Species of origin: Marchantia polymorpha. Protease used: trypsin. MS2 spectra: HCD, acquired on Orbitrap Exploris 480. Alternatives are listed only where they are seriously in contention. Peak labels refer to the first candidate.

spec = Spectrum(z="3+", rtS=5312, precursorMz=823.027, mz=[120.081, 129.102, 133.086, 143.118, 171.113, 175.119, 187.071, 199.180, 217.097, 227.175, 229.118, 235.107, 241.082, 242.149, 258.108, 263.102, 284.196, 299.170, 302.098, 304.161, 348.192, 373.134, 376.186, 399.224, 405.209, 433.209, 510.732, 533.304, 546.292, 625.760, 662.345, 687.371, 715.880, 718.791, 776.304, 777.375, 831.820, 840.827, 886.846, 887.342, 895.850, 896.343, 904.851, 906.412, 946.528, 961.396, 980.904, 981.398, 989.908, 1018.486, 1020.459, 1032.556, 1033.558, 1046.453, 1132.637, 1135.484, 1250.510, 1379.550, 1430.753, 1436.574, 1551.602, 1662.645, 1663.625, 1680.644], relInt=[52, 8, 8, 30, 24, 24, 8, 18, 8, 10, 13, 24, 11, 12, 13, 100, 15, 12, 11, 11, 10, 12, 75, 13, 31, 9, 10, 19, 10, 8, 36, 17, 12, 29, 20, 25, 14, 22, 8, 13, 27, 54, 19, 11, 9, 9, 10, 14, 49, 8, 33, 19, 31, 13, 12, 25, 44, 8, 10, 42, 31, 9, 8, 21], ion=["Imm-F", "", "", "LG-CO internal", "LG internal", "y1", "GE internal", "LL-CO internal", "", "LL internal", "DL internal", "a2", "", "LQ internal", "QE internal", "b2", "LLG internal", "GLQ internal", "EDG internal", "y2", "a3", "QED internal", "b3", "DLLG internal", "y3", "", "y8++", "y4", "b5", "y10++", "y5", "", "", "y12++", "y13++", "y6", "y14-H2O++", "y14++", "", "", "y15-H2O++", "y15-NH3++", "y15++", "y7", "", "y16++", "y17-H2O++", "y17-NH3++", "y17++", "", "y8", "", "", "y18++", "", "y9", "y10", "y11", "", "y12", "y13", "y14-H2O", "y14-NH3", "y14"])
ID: FDLLGLQEDGEDDNEDEKTER
How sure: 99%
Modifications: none
Molecular formula: C101H155N27O45
Monoisotopic mass: 2466.0670 Da
Explained intensity: 86%
Precursor neutral mass: 2466.059 Da
Order not shown by the fragments: F1-D2